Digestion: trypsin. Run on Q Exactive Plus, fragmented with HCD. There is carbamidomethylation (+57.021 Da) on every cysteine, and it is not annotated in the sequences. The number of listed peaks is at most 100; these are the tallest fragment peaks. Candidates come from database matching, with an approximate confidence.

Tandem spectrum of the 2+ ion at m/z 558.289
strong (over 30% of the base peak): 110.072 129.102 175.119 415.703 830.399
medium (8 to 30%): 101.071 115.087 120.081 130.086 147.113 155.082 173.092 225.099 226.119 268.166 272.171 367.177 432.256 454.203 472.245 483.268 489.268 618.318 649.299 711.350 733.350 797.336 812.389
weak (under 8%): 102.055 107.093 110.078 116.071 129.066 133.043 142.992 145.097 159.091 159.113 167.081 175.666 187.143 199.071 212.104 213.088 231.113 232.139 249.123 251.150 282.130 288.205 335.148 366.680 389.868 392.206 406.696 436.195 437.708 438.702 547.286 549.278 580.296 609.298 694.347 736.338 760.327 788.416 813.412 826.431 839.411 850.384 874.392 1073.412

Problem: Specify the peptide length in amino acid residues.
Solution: 10 residues long.

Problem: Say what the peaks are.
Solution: 175.119 = y1+; 432.256 = y3+; 547.286 = y4+; 618.318 = y5+; 733.350 = y6+; 367.177 = y6++; 830.399 = y7+; 415.703 = y7++; 472.245 = y8++; 173.092 = b2+; 812.389 = y7-H2O+; 406.696 = y7-H2O++; 155.082 = b2-H2O+; 268.166 = b3-H2O+; 145.097 = a2+; 549.278 = parent-H2O++; 213.088 = internal PD; 102.055 = immonium E

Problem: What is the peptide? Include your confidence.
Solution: ATLPDADKER
Certainty: confident, 99%
Another precursor seems to contribute: HSQTIDDPQCPSGTK, charge 3, m/z 557.59; its peaks: 147.113 = y1+; 225.099 = b2+; 454.203 = b4+; 489.268 = y5+; 649.299 = y6+; 797.336 = b7+